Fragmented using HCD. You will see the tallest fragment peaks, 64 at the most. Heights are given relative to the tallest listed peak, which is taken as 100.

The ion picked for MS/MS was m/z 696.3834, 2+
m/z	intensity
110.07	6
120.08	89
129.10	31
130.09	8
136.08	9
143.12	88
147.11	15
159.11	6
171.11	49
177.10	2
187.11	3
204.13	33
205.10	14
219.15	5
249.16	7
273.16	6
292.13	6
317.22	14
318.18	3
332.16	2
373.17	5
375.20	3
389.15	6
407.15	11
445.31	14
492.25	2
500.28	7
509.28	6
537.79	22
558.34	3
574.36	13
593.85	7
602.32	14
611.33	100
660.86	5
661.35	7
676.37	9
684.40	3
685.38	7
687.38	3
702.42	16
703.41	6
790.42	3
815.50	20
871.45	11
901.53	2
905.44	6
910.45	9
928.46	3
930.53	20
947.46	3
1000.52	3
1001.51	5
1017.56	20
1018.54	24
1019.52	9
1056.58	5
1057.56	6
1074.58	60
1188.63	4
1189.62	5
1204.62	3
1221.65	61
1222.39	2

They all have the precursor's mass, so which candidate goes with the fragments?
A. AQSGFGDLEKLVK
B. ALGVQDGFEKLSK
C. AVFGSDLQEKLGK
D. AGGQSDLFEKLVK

Which one? C, AVFGSDLQEKLGK. Count the b and y ions that match: 3 for A, 2 for B, 20 for C and 2 for D.

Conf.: almost certain
Peak assignments:
120.08  immonium F
129.10  y(1)-H2O+
130.09  y(1)-NH3+
143.12  a(2)+
147.11  y(1)+
171.11  b(2)+
177.10  internal FG-CO
187.11  y(2)-NH3+
204.13  y(2)+
205.10  internal FG
292.13  internal FGS
317.22  y(3)+
318.18  b(3)+
373.17  internal GSDL
375.20  b(4)+
407.15  internal FGSD
445.31  y(4)+
500.28  y(9)-H2O++
509.28  y(9)++
537.79  y(10)++
574.36  y(5)+
602.32  y(11)-H2O++
611.33  y(11)++
660.86  y(12)++
661.35  y(12)++ 13C
684.40  y(6)-H2O+
685.38  y(6)-NH3+
687.38  precursor-H2O++
702.42  y(6)+
815.50  y(7)+
930.53  y(8)+
947.46  b(9)+
1017.56  y(9)+
1056.58  y(10)-H2O+
1057.56  y(10)-NH3+
1074.58  y(10)+
1188.63  b(11)+
1204.62  y(11)-NH3+
1221.65  y(11)+